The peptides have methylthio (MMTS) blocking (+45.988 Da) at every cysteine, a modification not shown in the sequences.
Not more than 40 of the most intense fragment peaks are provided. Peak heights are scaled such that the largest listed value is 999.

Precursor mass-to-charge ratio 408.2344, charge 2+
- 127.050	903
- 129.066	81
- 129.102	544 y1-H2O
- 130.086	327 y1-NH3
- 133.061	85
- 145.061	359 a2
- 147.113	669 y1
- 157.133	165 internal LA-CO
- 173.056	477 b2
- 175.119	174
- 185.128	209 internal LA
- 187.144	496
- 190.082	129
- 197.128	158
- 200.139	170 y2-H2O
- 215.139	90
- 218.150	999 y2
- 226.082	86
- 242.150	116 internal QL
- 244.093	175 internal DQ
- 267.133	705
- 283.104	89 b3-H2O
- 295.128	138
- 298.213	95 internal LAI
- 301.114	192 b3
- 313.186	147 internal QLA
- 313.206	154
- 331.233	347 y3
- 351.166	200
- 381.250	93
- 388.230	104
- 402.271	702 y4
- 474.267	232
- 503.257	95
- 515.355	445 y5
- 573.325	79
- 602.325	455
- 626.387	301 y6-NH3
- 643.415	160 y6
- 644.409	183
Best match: GDQLAIAK
Certainty: high
Next best: n/a
Elemental formula: C35H62N10O12; Intensity explained: 59%; Backbone bonds with an ion: 6 of 7; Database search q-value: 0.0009; Neutral mass: 814.454 Da; Residues whose order the peaks leave open: G1-D2

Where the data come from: Taxon: Marchantia polymorpha. The proteins underwent trypsin digestion. Fragmentation was carried out by HCD, with Orbitrap Exploris 480 as the instrument.